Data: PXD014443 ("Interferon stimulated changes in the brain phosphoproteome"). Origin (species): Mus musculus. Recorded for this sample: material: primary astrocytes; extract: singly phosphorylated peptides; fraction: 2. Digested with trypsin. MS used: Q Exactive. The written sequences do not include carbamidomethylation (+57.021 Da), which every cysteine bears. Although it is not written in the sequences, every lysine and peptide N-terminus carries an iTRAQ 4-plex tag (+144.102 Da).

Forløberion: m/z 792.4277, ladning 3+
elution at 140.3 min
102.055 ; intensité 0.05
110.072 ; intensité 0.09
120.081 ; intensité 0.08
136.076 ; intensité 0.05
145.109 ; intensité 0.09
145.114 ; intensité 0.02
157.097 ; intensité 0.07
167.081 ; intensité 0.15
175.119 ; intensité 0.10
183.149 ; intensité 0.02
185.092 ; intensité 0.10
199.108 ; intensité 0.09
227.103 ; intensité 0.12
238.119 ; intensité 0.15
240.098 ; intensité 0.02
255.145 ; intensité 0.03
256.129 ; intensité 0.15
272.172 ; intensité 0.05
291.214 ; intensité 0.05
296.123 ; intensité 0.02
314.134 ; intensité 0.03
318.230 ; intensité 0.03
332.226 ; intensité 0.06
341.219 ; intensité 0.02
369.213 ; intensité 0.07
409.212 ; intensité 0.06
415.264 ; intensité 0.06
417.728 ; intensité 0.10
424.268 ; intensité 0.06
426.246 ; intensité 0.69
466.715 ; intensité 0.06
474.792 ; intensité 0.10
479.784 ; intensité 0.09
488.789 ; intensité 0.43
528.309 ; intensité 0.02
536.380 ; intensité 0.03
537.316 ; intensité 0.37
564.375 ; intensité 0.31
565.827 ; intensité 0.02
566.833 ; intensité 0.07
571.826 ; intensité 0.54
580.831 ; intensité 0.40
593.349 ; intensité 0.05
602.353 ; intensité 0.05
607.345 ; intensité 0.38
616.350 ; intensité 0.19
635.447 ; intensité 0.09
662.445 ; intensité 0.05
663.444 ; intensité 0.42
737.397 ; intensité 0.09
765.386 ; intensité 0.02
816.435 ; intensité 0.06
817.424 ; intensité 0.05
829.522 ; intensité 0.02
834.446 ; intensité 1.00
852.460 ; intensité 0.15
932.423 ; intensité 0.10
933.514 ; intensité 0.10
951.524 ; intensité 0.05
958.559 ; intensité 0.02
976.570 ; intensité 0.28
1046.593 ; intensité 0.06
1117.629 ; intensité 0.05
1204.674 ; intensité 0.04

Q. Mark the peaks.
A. 175.119 is y1+ +R, 272.172 is y2+ +P, 426.246 is y4+ +PG, 932.423 is y8+, 466.715 is y8++, 564.375 is b2+ +FK, 663.444 is b3+ +V, 332.226 is b3++, 424.268 is b5++ +PS, 976.570 is b6+ +E, 488.789 is b6++, 537.316 is b7++ +P, 580.831 is b8++ +S, 616.350 is b9++ +A, 255.145 is y2-NH3+, 737.397 is y7-H3PO4+, 834.446 is y8-H3PO4+, 417.728 is y8-H3PO4++, 933.514 is y9-H3PO4+, 1046.593 is y10-H3PO4+, 1117.629 is y11-H3PO4+, 1204.674 is y12-H3PO4+, 829.522 is b5-H2O+, 415.264 is b5-H2O++, 958.559 is b6-H2O+, 479.784 is b6-H2O++, 528.309 is b7-H2O++, 571.826 is b8-H2O++, 607.345 is b9-H2O++, 536.380 is a2+, 635.447 is a3+, 157.097 is internal PS-CO, 167.081 is internal PS-H2O, 185.092 is internal PS, 199.108 is internal EP-CO, 227.103 is internal EP, 238.119 is internal PSA-H2O, 256.129 is internal PSA, 296.123 is internal PSE-H2O, 314.134 is internal PSE, 369.213 is internal PSAL, 102.055 is imm E, 120.081 is imm F, 145.109 is tag ion

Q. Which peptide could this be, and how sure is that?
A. FKVPSEPSALVPELS(+79.97)PGPR (99%)

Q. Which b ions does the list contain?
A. b2, b3, b5, b6, b7, b8 and b9.